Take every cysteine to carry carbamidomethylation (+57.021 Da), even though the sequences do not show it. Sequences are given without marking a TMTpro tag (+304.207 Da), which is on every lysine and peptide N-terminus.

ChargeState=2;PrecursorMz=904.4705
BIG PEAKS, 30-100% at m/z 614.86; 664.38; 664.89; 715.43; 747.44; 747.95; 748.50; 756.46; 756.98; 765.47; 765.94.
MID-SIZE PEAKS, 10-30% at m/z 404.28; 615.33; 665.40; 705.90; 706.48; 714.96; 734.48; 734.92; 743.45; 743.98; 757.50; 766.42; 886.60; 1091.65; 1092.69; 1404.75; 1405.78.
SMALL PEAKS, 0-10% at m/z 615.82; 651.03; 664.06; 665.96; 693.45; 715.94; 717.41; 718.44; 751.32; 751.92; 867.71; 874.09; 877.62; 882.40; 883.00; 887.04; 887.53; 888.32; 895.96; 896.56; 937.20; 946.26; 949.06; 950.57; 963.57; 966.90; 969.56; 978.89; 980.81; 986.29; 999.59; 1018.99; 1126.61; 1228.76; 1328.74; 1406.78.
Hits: {"VPMMSLQHVTTPY": "probable, 95%"}
Modified residues: only the fixed ones
Formula: C75[13C]7H131N17[15N]2O22S2
Monoisotopic mass: 1806.9333 Da
Error: -3.8 ppm
Share of listed intensity explained: 24%
Bonds covered: 7 of 12
Precursor neutral mass: 1806.926 Da
Order not shown by the fragments: P2-L6, P12-Y13
Peak labels: {"404.28": "b1", "614.86": "b8²⁺", "664.38": "b9²⁺", "714.96": "b10²⁺", "717.41": "y6", "718.44": "y6 iso1", "765.47": "b11²⁺", "963.57": "b6", "1091.65": "b7", "1092.69": "b7 iso1", "1228.76": "b8", "1404.75": "y12"}

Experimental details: Taxon: Macaca mulatta. Recorded for this sample: run type: fraction series; material: seminal fluid; mixed conditions: pre-THC, moderate THC, heavy THC and post-discontinuation samples plus pooled reference. The digestion used trypsin. Spectra were acquired on Orbitrap Fusion. Expect fragment mass errors of up to 0.5 m/z.